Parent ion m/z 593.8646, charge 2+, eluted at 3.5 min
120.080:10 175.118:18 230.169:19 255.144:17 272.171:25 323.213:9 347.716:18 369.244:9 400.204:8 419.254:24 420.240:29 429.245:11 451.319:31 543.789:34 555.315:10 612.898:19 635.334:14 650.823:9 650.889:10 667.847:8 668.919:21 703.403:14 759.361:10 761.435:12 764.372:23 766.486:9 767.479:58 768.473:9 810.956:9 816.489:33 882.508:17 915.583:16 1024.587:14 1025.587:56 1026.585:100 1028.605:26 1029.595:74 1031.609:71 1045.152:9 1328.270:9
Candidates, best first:
1. (+304.21)-NVQGIVPR - 99%
PTMs: a TMTpro tag on the N-terminus | Elemental formula: C46[13C]7H92N14[15N]2O14 | Calculated monoisotopic mass: 1185.7154 Da | Precursor mass error: -0.7 ppm | Matched intensity: 15% | Backbone bonds with an ion: 5 of 7 | Protein: Phosphatidylcholine:ceramide cholinephosphotransferase 1 (SGMS1, Q86VZ5) | Position in protein: 380-387 | Protein's organism: Homo sapiens | Measured neutral mass: 1185.715 Da
Peak labels: 175.118 is y1 | 272.171 is y2 | 768.473 is y7 | 419.254 is b1 | 703.403 is b4 | 816.489 is b5 | 255.144 is y2-17

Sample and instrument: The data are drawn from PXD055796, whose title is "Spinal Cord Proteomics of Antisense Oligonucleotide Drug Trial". The sample was obtained from Homo sapiens. Post-mortem spinal cord tissue from C9orf72 ALS patients treated with the antisense oligonucleotide BIIB078, untreated C9orf72 ALS cases and controls was profiled by global proteomics to assess target engagement and proteome changes. Samples were TMT-multiplexed in two batches, each fractionated offline by high-pH reversed-phase chromatography. Recorded for this sample: run type: fraction series; material: spinal cord tissue; extract: high-pH reversed-phase peptide fraction; fraction: 86. The proteins had been digested by trypsin. The fragmentation method was HCD, and the measurements were made on Orbitrap Astral.